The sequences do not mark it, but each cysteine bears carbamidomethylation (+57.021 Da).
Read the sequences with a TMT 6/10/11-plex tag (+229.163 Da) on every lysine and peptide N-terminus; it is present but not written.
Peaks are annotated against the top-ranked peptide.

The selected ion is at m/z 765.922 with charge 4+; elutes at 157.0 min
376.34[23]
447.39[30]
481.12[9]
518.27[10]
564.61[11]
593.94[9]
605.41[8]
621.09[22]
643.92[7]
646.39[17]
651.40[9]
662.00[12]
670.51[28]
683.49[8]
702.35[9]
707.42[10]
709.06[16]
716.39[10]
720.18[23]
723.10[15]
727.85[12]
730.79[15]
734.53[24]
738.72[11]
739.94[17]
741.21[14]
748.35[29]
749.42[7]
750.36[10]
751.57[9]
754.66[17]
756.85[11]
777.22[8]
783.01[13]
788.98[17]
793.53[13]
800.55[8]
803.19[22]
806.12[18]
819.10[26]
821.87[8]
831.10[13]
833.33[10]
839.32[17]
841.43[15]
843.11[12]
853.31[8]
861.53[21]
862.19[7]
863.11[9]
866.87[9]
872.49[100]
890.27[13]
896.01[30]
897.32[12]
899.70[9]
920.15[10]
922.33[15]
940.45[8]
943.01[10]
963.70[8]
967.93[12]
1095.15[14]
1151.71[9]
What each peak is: 376.34 = y(1) +K | 447.39 = y(2) +A | 518.27 = y(3) +A | 646.39 = y(4) +Q | 872.49 = y(6) +LI | 861.53 = y(15)^2 | 841.43 = b(15)^2 | 1095.15 = b(20)^2 | 1151.71 = b(21)^2 +L
Match: AEVQNLGGELVVSGVDSAM(ox)SLIQAAK
Estimated confidence: high, 90%
Theoretical neutral mass: 3059.6578 Da | Matched intensity: 25% | Backbone bonds with an ion: 8 of 25 | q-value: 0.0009 | Protein match: Catenin alpha-1 (CTNNA1, P35221) | Residues: 798-823 | Measured neutral mass: 3059.659 Da | Residues the ladder does not order: A1-V11, V12-V15, D16-S20

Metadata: Species of origin: Homo sapiens. Recorded for this sample: fraction: 17. Proteolysis: trypsin. How were the spectra acquired? On Orbitrap Fusion Lumos, using CID. Fragment tolerance: 0.5 m/z.